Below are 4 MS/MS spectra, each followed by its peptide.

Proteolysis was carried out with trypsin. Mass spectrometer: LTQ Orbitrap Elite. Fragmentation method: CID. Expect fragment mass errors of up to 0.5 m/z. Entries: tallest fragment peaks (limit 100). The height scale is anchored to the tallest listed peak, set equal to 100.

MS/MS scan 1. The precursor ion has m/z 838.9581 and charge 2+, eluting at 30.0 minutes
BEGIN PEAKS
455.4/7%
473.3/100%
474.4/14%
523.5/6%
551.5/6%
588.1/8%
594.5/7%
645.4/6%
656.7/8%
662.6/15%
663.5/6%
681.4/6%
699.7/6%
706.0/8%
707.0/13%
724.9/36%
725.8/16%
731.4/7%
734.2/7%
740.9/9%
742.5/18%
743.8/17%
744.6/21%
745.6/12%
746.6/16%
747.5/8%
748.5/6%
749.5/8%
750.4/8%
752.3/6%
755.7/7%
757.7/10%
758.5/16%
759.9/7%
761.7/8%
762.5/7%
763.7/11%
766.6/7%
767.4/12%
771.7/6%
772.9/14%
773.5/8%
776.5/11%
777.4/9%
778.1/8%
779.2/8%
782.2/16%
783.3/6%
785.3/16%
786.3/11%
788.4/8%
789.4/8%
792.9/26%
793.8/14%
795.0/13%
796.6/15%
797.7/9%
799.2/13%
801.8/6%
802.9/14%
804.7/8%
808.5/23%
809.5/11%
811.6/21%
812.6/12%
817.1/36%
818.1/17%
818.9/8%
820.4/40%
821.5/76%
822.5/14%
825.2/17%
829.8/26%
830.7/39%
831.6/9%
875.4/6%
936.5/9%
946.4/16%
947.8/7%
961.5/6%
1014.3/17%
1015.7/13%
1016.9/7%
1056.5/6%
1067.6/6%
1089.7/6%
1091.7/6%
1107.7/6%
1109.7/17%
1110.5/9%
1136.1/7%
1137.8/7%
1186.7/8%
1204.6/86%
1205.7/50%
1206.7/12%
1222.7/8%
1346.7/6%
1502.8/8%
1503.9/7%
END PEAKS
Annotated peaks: y5+ = 473.3, y5+ isotope = 474.4, b5-NH3+ = 551.5, y7+ = 645.4, b6+ = 731.4, y8+ = 758.5, prec-H2O++ = 829.8, y10+ = 946.4, b10+ = 1089.7, y11-H2O+ = 1091.7, y11+ = 1109.7, y11+ isotope = 1110.5, b11-H2O+ = 1186.7, b11+ = 1204.6, b11+ isotope = 1205.7, y12+ = 1222.7, b13+ = 1346.7, b15+ = 1502.8, b15+ isotope = 1503.9
Candidate sequences:
#1 IANRLYTSLGDAAVGR - very strong

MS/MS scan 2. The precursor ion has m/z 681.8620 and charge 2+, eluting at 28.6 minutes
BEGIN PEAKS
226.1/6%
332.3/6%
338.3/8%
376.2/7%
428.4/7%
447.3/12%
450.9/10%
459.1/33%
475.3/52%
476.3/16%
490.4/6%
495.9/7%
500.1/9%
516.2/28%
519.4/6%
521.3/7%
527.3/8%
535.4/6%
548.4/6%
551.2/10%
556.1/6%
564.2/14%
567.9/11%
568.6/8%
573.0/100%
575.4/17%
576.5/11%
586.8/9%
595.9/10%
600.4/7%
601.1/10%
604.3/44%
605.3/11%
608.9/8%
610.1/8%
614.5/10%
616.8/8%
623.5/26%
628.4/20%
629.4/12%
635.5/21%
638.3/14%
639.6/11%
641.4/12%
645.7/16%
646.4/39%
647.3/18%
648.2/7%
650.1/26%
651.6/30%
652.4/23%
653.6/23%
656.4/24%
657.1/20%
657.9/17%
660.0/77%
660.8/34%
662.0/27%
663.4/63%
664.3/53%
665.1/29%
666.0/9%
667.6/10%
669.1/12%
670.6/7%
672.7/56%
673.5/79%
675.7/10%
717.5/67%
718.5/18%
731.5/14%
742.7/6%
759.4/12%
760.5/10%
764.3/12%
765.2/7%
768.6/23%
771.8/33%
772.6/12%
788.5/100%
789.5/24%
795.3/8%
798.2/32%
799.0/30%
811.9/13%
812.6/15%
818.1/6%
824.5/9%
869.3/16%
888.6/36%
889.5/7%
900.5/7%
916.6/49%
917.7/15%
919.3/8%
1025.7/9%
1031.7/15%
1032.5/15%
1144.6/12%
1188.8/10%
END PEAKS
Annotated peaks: b3+ = 332.3, y2+ = 338.3, b4+ = 447.3, y7++ = 459.1, y3+ = 475.3, y3+ isotope = 476.3, y9++ = 573.0, b5+ = 575.4, y4+ = 604.3, y4+ isotope = 605.3, b6-H2O+ = 628.4, b6+ = 646.4, b6+ isotope = 647.3, prec-H2O++ = 672.7, y5+ = 717.5, y5+ isotope = 718.5, a7+ = 731.5, y6+ = 788.5, y6+ isotope = 789.5, b8+ = 888.6, b8+ isotope = 889.5, y7+ = 916.6, y7+ isotope = 917.7, b9+ = 1025.7, y8+ = 1031.7, y9+ = 1144.6, b10+ = 1188.8
Candidate sequences:
#1 AFLDKALEHYR - very strong

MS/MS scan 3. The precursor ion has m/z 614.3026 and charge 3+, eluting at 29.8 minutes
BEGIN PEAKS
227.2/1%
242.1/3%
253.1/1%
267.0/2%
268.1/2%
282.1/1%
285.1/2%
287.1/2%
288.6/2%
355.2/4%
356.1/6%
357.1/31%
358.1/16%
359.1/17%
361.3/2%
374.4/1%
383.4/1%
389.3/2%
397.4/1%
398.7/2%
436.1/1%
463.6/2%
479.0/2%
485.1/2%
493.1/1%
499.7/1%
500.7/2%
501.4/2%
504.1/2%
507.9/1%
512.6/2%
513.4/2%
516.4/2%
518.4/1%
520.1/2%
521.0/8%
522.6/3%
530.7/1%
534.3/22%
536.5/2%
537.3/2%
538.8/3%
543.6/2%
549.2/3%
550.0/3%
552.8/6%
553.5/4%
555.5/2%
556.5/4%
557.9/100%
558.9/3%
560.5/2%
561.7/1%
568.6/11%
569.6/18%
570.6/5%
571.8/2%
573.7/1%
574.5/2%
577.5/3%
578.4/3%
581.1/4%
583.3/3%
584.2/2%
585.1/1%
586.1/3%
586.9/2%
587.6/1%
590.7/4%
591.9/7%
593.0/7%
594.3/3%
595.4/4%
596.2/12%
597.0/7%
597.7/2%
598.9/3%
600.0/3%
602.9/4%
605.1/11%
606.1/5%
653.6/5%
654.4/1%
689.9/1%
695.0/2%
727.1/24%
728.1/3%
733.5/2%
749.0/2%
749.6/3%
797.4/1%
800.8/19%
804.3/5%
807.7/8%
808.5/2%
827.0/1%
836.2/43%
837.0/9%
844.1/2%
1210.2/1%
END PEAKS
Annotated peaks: b3+ = 242.1, y3-NH3+ = 357.1, y10++ = 522.6, y14+++ = 534.3, b10++ = 549.2, y15+++ = 557.9, y12++ = 653.6, y13++ = 727.1, y14++ = 800.8, y15++ = 836.2
Candidate sequences:
#1 AVAFM(+15.99)M(+15.99)DDALLAGERAK - strong

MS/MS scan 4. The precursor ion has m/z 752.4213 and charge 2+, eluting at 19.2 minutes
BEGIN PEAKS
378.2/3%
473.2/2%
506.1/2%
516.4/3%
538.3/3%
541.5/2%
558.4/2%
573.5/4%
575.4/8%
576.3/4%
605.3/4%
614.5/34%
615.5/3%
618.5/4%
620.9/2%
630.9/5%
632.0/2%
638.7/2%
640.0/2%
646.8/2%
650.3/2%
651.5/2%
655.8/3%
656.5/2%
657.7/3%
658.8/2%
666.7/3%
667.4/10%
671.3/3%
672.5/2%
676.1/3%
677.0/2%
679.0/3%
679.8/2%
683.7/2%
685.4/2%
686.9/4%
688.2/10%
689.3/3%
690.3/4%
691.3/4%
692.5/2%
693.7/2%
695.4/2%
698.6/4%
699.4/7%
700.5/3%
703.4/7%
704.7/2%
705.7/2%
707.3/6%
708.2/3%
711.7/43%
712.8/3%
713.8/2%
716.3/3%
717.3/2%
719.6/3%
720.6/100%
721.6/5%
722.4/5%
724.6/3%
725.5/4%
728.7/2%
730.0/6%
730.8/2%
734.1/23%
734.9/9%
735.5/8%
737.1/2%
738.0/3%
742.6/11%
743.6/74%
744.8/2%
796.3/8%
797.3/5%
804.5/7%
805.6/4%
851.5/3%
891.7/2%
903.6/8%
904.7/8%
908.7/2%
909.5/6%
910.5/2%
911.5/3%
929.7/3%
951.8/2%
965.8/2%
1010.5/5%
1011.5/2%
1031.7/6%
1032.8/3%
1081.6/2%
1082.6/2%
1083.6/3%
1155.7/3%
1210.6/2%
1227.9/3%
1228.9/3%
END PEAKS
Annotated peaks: b4+ = 473.2, y5+ = 575.4, y5+ isotope = 576.3, y11++ = 614.5, y12++ = 688.2, y6+ = 703.4, prec-H2O++ = 743.6, y7+ = 804.5, y7+ isotope = 805.6, y8+ = 903.6, b8-H2O+ = 911.5, b8+ = 929.7, y9+ = 1031.7, y9+ isotope = 1032.8, b10+ = 1083.6, y11+ = 1227.9, y11+ isotope = 1228.9
Candidate sequences:
#1 EM(+15.99)PVKVTKPGFVR - very strong